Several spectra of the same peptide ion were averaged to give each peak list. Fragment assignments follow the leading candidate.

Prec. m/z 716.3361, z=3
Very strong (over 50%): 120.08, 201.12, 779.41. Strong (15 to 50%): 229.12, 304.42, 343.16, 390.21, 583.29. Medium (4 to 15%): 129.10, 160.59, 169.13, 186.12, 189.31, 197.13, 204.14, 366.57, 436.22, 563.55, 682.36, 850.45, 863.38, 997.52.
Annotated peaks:
immonium F 120.08
y1-H2O 129.10
int PV-CO 169.13
y2-H2O 186.12
int PV 197.13
a2 201.12
y2 204.14
b2 229.12
b3 343.16
y7^2 390.21
y4 436.22
y5 583.29
y6 682.36
y7 779.41
y8 850.45
y9 997.52
Likeliest peptide: DLNVANM(ox)DNFFAPVFTMGK 99%
Formula: C96H143N23O29S2
Monoisotopic mass: 2145.9863 Da

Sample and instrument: Derived from Escherichia coli. The method of fragmentation was HCD.